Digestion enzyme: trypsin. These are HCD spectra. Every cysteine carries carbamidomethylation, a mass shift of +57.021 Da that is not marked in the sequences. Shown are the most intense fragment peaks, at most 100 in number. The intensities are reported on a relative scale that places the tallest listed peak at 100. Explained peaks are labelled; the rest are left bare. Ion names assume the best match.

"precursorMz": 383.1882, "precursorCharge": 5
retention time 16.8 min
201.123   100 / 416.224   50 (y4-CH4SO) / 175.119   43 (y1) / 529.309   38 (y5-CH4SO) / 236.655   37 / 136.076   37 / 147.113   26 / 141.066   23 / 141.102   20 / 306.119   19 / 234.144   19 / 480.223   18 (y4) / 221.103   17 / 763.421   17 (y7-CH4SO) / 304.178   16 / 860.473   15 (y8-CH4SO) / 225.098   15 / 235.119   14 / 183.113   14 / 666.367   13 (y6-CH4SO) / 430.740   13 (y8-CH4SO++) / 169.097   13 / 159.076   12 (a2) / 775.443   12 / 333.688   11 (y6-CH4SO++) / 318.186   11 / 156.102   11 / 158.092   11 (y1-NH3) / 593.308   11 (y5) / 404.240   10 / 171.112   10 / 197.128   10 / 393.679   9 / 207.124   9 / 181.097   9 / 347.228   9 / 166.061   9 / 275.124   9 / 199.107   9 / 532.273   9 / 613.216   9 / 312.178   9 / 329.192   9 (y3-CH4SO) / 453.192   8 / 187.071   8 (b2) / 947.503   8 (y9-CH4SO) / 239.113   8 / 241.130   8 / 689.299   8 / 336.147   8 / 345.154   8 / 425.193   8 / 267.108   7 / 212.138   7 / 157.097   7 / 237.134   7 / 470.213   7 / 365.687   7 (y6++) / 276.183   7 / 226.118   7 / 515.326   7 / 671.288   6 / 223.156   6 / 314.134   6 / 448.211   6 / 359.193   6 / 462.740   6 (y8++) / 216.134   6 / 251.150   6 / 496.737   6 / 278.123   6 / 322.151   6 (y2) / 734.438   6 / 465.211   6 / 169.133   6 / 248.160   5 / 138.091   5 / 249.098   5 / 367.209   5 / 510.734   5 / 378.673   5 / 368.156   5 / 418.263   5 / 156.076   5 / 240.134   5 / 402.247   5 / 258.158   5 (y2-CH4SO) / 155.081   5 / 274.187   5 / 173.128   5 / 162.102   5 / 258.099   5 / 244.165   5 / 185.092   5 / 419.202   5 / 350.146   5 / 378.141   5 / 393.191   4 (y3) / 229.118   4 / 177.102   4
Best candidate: ADLPTEHHSPPHISAM(ox)R [0.90]
Molecular formula: C81H126N26O26S | Precursor mass error: -0.6 ppm | Cleavages seen: 8 of 16 | Measured neutral mass: 1910.905 Da